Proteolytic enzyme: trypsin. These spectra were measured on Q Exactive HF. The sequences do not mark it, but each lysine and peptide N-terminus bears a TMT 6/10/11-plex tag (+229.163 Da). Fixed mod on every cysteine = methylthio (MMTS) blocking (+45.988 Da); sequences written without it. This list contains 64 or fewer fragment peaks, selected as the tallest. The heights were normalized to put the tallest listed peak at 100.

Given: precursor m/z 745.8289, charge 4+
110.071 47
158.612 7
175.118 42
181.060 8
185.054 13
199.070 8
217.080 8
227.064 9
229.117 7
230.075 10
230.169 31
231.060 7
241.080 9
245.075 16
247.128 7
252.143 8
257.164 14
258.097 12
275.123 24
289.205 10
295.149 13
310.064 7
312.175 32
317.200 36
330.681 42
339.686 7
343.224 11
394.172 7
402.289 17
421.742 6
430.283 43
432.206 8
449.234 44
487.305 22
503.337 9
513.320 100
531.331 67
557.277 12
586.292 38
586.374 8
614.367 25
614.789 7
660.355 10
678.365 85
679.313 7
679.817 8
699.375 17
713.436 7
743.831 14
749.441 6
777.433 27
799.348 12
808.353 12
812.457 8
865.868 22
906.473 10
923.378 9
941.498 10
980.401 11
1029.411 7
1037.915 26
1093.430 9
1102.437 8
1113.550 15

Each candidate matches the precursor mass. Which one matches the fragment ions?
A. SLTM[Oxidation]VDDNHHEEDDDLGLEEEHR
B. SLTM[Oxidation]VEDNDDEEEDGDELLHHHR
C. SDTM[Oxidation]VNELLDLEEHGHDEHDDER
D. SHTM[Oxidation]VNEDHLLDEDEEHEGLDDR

SLTM[Oxidation]VEDNDDEEEDGDELLHHHR, option B. Matches (b and y ions) = 8 for A, 24 for B, 3 for C and 2 for D.

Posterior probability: 99%
Labelled peaks:
b3-H2O 513.320
b4 678.365
b3 531.331
immonium H 110.071
y3 449.234
b2 430.283
y1 175.118
y4 586.292
b1 317.200
y2 312.175
intact tag 230.169
b5 777.433
y17++ 1037.915
b4-CH4SO 614.367
int(HH) 275.123
y14++ 865.868
a2 402.289
y5 699.375
int(ED) 245.075
y9 1113.550
y12++ 743.831
y2-NH3 295.149
y9++ 557.277
y13++ 808.353
y13-H2O++ 799.348
y16++ 980.401
a1 289.205
b4-H2O 660.355
b6 906.473
y7 941.498
int(DN) 230.075
y15++ 923.378
a3 503.337
int(ED-H2O) 227.064
y18-H2O++ 1093.430
int(ED-CO) 217.080
y3-NH3 432.206
y11++ isotope 679.817
y18++ 1102.437
y6 812.457
int(VE) 229.117
y11++ 679.313
b5-CH4SO 713.436
y10++ 614.789
int(HH-CO) 247.128
int(DD) 231.060
a5 749.441